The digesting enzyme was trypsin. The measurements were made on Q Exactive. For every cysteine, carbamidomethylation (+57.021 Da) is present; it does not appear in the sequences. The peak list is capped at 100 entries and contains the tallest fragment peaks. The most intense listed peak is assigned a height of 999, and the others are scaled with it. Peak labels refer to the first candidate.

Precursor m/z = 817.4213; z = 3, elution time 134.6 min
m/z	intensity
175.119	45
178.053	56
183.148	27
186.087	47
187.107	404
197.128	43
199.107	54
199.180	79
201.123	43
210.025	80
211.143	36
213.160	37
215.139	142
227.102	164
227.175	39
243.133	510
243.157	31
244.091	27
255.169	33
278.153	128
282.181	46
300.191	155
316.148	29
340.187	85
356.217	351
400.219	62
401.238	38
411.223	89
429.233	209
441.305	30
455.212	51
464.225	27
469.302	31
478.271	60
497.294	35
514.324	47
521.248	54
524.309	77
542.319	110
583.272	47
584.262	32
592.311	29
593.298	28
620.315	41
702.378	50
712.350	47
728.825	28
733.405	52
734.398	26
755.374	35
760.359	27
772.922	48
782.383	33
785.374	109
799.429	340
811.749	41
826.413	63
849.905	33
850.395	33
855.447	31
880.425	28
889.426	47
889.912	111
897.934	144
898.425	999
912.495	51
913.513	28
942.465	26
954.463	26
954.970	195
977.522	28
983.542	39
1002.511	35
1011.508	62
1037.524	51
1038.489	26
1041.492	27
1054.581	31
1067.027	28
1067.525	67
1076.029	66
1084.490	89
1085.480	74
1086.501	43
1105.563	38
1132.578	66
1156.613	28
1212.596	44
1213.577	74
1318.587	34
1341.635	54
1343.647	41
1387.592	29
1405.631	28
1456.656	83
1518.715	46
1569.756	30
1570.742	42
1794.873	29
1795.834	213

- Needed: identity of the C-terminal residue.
  Lysine, K.

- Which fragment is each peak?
  183.15 (int IP-28), 187.11 (b2), 199.11 (int PE-28), 199.18 (int LI-28), 201.12 (int SL), 211.14 (int IP), 213.16 (int VL), 215.14 (int LE-28), 227.10 (int PE), 227.18 (int LI), 243.13 (int LE), 278.15 (y2), 282.18 (b3-18), 300.19 (b3), 340.19 (int IPE), 356.22 (int LEL), 401.24 (a4), 411.22 (b4-18), 429.23 (b4), 455.21 (int PELN(deam)), 469.30 (int LELI), 478.27 (y4), 514.32 (a5), 524.31 (b5-18), 542.32 (b5), 592.31 (y5), 712.35 (int PELN(deam)EK), 728.83 (y12^2), 755.37 (y6), 785.37 (y13^2), 811.75 (precursor-17^3), 826.41 (y7), 849.91 (y14^2), 889.43 (y15-18^2), 889.91 (y15-17^2), 898.43 (y15^2), 954.97 (y16^2), 1002.51 (y17-18^2), 1011.51 (y17^2), 1067.03 (y18-18^2), 1067.53 (y18-17^2), 1076.03 (y18^2), 1084.49 (y9), 1132.58 (y19^2), 1212.60 (y10), 1341.64 (y11), 1456.66 (y12), 1569.76 (y13), 1795.83 (y15)

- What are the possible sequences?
  SVLELIPELN(deam)EKEEAYNSLMK (0.98)

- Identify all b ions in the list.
  b2, b3, b4 and b5.

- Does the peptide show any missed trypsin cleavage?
  1 found, after K12.

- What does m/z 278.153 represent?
  What appears at m/z 278.153 is y2, namely the last 2 residues (MK), charge 1+.